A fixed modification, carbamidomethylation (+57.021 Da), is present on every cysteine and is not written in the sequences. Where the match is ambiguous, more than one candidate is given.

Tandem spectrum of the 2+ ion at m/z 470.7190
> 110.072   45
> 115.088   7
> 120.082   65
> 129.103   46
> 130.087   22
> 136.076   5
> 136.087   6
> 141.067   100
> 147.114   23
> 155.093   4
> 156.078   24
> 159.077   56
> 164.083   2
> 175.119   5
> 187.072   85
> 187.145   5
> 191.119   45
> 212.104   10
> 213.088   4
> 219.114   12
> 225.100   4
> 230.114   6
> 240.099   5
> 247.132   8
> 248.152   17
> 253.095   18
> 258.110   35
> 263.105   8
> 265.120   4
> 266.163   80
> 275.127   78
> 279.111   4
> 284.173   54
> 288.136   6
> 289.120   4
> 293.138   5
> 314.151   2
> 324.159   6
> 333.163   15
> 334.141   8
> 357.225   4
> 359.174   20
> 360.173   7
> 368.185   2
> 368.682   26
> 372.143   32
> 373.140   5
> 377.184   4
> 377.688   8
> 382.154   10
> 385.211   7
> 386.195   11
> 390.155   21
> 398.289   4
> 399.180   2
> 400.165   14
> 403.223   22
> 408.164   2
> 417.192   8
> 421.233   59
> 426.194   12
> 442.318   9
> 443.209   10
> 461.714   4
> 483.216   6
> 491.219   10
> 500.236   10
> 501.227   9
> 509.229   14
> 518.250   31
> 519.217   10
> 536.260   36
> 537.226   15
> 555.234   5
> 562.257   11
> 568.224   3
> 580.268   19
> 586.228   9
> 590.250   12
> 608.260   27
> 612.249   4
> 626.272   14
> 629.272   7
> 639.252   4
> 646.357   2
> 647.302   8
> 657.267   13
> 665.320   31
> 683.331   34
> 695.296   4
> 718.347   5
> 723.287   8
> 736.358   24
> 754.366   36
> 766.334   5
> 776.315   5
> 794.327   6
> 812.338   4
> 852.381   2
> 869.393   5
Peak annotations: 187.072 [b2], 266.163 [y2-H2O], 275.127 [HH internal], 120.082 [imm F], 421.233 [y3], 159.077 [a2], 284.173 [y2], 129.103 [y1-H2O], 110.072 [imm H], 191.119 [AF-CO internal], 754.366 [y6], 536.260 [y4], 258.110 [b3], 683.331 [y5], 518.250 [y4-H2O], 665.320 [y5-H2O], 368.682 [y6-H2O²⁺], 736.358 [y6-H2O], 147.114 [y1], 403.223 [y3-H2O], 130.087 [y1-NH3], 390.155 [DHH internal], 253.095 [DH internal], 537.226 [FDHH internal], 333.163 [y5-H2O²⁺], 400.165 [FDH internal], 657.267 [b6], 426.194 [y7-H2O²⁺], 219.114 [AF internal], 334.141 [DAF internal], 247.132 [HH-CO internal], 263.105 [FD internal], 377.688 [y6²⁺], 629.272 [a6], 794.327 [b7], 230.114 [a3], 766.334 [a7], 869.393 [y7], 240.099 [b3-H2O], 776.315 [b7-H2O], 639.252 [b6-H2O], 461.714 [parent-H2O²⁺], 225.100 [DH-CO internal]
Peptide matches:
1) ADAFDHHK (confidence 99%)
Error: +3.8 ppm
Share of listed intensity explained: 67%
Species: Homo sapiens

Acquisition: Organism of origin: Homo sapiens. The experiment used HCD for fragmentation.